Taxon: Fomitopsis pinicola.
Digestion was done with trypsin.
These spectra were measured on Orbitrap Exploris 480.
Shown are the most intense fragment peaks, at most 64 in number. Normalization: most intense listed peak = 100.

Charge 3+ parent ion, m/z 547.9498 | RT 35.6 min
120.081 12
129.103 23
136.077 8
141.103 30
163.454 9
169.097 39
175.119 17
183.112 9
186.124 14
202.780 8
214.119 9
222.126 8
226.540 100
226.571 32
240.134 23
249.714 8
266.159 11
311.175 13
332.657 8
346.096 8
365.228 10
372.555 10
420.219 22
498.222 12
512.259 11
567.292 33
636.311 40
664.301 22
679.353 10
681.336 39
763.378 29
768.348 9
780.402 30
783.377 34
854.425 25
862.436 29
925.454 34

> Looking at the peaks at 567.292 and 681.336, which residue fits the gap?
The residue matching the gap of 114.044 is asparagine (N), residue mass 114.043.

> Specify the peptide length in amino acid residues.
Residues: 15.

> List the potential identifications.
1. KHPDADVVVNFASSR (confident)

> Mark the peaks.
a6+ = 636.311 | y6+ = 681.336 | y5+ = 567.292 | y7+ = 780.402 | b7+ = 763.378 | b8+ = 862.436 | y4+ = 420.219 | b6+ = 664.301 | y1+ = 175.119 | PDADV internal = 498.222 | imm F = 120.081 | b2+ = 266.159 | b6++ = 332.657

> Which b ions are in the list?
b2, b6, b7 and b8.